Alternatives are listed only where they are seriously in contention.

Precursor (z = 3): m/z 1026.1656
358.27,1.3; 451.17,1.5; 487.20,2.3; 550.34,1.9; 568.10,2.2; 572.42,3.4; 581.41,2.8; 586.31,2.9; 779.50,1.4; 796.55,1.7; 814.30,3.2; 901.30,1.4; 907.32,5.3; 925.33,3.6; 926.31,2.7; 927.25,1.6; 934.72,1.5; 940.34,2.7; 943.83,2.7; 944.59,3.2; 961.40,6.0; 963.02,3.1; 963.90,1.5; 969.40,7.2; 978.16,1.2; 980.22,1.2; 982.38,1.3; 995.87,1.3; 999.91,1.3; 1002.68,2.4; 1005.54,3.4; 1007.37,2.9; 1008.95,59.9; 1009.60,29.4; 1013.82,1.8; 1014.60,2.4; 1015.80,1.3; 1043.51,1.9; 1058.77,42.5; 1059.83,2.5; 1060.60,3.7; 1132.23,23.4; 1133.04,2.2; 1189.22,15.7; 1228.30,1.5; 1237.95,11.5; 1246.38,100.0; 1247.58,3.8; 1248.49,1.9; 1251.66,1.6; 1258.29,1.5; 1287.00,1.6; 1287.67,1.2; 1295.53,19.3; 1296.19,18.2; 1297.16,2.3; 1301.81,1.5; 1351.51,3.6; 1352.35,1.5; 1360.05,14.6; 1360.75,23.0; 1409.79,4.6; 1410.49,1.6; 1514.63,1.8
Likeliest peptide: [Acetyl]-ESVEVNNFVPEYLTFDAEKLEGTFTR
Est. probability: 0.35
Precursor neutral mass: 3075.475 Da
Annotated peaks:
487.20  b4
581.41  y5
586.31  b5
907.32  y23^3
940.34  y24^3
961.40  b8
969.40  y25^3
1008.95  y17^2
1058.77  y18^2
1060.60  b9
1132.23  y19^2
1189.22  y20^2
1237.95  y21-NH3^2
1246.38  y21^2
1295.53  y22^2
1360.05  y23^2
1409.79  y24^2

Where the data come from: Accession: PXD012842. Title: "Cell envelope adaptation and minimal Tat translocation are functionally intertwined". Taxonomy: Bacillus subtilis subsp. subtilis. Protein digestion was performed with trypsin. Setup: LTQ Orbitrap, CID. Expect fragment mass errors of up to 0.5 m/z.